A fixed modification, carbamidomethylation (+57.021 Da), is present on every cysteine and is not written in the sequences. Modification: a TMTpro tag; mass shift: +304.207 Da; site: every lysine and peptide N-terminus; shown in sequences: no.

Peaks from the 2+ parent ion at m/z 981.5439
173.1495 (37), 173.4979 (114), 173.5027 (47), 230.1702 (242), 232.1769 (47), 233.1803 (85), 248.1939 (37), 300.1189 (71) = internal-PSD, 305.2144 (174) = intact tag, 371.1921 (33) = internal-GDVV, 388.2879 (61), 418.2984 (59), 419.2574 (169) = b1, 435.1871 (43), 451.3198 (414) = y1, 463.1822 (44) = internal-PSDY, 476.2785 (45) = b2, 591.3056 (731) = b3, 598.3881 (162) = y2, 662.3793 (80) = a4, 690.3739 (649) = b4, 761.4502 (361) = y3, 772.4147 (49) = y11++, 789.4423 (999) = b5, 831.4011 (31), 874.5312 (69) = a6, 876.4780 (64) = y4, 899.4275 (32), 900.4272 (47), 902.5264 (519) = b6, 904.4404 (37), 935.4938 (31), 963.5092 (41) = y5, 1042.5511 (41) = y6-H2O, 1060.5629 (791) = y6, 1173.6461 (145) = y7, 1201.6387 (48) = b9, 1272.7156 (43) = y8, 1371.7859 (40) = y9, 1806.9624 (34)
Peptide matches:
- NGDVVIPSDYFK, 0.99
Modifications: only the fixed ones | Molecular formula: C78[13C]14H142N16[15N]4O26 | Share of listed intensity explained: 85% | Backbone bonds with an ion: 11 of 11 | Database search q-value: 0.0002 | Species: Rattus norvegicus | Stretches of unproven order: none

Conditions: Biological source: Rattus norvegicus. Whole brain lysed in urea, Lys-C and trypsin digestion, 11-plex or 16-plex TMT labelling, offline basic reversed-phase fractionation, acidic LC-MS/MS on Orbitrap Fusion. The enzyme used for digestion was trypsin. MS instrument: Orbitrap Fusion | fragmentation: HCD.